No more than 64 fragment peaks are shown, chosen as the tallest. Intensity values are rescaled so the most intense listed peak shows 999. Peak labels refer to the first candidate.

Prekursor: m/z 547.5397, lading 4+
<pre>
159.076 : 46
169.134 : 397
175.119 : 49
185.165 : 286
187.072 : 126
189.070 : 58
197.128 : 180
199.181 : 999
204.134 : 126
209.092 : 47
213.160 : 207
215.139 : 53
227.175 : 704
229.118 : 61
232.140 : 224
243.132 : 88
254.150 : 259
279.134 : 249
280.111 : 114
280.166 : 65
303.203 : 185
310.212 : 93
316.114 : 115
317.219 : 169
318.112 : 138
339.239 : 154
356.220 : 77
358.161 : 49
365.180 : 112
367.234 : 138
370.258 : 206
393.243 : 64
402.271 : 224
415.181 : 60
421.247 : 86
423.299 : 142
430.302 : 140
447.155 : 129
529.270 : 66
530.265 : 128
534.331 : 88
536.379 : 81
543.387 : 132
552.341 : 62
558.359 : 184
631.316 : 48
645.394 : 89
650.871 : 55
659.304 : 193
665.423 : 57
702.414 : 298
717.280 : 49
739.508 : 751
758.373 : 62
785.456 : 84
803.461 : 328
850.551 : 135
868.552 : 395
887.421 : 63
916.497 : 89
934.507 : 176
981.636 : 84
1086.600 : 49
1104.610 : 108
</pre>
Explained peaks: {"y3": 303.203, "y4": 402.271, "y6": 558.359, "y7": 645.394, "y8": 702.414, "y9": 803.461, "y10": 934.507, "y12": 1104.610, "y14++": 650.871, "b2": 213.160, "b5": 530.265, "b6": 659.304, "b7": 758.373, "b8": 887.421, "y9-H2O": 785.456, "y10-H2O": 916.497, "y12-H2O": 1086.600, "a2": 185.165, "a6": 631.316, "int(PVG)": 254.150, "int(GEE)": 316.114, "int(MGE)": 318.112, "int(EEV)": 358.161, "int(PVGL)": 367.234, "int(GEEV)": 415.181, "int(MGEE)": 447.155}
Possible peptides: {"VIMGEEVEPVGLMTGSGVVGVK": "very high, 99%"}
PTMs: none; Monoisotopic mass: 2186.1327 Da; Precursor error: -1.4 ppm; Explained intensity: 36%; Bond coverage: 13 of 21; Order taken from the database: V1-I2, M3-E5, P9-V10, G11-L12, G17-V18, G20-K22
Probably co-isolated: LLEPVLLLGK (2+, m/z 547.86): y2 204.134, b2 227.175, y3 317.219, b3 356.220, y4 430.302, y5 543.387, b5 552.341, b6 665.423, y7 739.508, y8 868.552, y9 981.636

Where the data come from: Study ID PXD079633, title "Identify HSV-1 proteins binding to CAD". The sample originates from Homo sapiens. Sample conditions: strain: HEK293T; material: cell lysate; genotype: overexpression of Flag-tagged CAD; treatment: HSV-1 infection. Proteolysis: trypsin. Mass spectrometer: Q Exactive. Fragmentation method: HCD.